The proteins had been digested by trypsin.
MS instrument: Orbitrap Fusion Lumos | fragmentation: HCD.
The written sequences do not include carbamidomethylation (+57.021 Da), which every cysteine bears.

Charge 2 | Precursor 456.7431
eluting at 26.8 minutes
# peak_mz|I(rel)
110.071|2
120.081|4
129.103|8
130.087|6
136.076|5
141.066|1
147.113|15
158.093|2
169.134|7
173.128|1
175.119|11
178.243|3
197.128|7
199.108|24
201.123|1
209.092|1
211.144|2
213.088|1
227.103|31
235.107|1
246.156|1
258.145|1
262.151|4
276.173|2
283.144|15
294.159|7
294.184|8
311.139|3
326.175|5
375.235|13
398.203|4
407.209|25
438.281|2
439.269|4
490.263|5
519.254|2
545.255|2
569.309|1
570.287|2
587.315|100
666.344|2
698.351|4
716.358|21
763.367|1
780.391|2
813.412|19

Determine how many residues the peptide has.
Peptide length = 8 residues.

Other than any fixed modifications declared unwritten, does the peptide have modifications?
No, none.

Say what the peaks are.
175.119 is y1 +R, 262.151 is y2 +S, 375.235 is y3 +L, 490.263 is y4 +D, 587.315 is y5 +P, 294.159 is y5++, 716.358 is y6 +E, 813.412 is y7 +P, 407.209 is y7++, 197.128 is b2 +VP, 326.175 is b3 +E, 158.093 is y1-NH3, 569.309 is y5-H2O, 570.287 is y5-NH3, 698.351 is y6-H2O, 398.203 is y7-H2O++, 169.134 is a2, 173.128 is int LS-CO, 199.108 is int PE-CO, 201.123 is int LS, 209.092 is int PE-H2O, 213.088 is int PD, 227.103 is int PE

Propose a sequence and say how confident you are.
1. VPEPDLSR (confidence 99%)

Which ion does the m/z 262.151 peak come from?
m/z 262.151: y2, the last 2 residues (SR), charge 1+.